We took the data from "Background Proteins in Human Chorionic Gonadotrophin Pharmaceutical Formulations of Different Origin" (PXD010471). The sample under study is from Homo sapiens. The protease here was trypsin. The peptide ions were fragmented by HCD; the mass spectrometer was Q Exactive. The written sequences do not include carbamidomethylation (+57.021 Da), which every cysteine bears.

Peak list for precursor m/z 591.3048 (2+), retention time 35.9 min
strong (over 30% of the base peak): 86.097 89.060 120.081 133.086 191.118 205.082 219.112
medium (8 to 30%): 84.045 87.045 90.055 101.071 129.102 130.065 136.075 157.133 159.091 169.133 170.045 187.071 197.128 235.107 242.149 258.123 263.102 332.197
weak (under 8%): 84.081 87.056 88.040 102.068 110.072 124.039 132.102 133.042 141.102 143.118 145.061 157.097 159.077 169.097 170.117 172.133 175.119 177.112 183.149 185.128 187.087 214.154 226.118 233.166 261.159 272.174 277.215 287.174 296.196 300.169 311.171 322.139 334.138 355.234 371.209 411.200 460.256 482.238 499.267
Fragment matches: {"y1 +A": 90.055, "y2 +D": 205.082, "b2 +AF": 219.112, "b3 +I": 332.197, "b4 +Q": 460.256, "y2-H2O": 187.071, "y3-H2O": 334.138, "a2": 191.118, "internal-IQ-CO": 214.154, "internal-FI-CO": 233.166, "internal-FD-CO": 235.107, "internal-IQ": 242.149, "internal-WA": 258.123, "internal-FI": 261.159, "internal-FD": 263.102, "internal-LW-CO": 272.174, "internal-LW": 300.169, "internal-IQL": 355.234, "internal-LWA": 371.209, "internal-QLWA": 499.267, "imm(Q-NH3)": 84.045, "imm(L/I)": 86.097, "imm(D)": 88.040, "imm(Q)": 101.071, "imm(F)": 120.081, "imm(W)": 159.091}
Sequence: AFIQLWAFDA
Estimated confidence: 0.98
Mods: none
Formula: C59H80N12O14
Matched intensity: 59%
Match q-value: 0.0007
Species: Homo sapiens